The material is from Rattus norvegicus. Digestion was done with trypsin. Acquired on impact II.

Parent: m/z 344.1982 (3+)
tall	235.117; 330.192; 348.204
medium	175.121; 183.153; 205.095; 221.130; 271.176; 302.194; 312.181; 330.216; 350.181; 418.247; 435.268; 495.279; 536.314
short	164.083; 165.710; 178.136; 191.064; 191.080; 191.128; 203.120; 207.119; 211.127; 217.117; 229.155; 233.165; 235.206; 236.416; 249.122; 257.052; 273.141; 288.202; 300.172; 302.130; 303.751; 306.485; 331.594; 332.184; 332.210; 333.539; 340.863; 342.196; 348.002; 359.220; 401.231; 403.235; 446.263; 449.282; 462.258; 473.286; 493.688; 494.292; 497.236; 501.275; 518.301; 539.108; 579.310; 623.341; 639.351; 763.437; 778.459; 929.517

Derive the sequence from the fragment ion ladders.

The precursor appears at m/z 344.1982 with charge 3+; its neutral mass is 1029.573 Da.

y series read C-terminus first; origin at water plus a proton (19.018):
y1 175.121: +156.103 = R
y2 288.202: +113.081 = L/I
y3 435.268: +147.066 = F
y4 536.314: +101.046 = T
Step from the final y ion to the whole peptide (MH+): 494.27 = a gap, left open

The b series is read from the N-terminus and starts from a proton (1.007):
b2 235.117: +234.110 = a gap that may be A + Y, or F + S, or H + P (this step gives no order)
b3 348.204: +113.087 = L/I
b4 495.279: +147.075 = F

Combined: (234.110 Da)LFTFLR. These steps give only the mass of each gap. L stands for leucine or isoleucine, which have the same mass.

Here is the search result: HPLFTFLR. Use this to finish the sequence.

234.110 Da is HP, whose residues add up to 234.112.
The peptide's calculated mass is 1029.576 Da.

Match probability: 0.99
What each peak is:
175.12  y1+
288.20  y2+
435.27  y3+
536.31  y4+
342.20  y5++
235.12  b2+
348.20  b3+
495.28  b4+
271.18  y2-NH3+
418.25  y3-NH3+
518.30  y4-H2O+
778.46  y6-H2O+
330.19  b3-H2O+
221.13  int. FT-CO
249.12  int. FT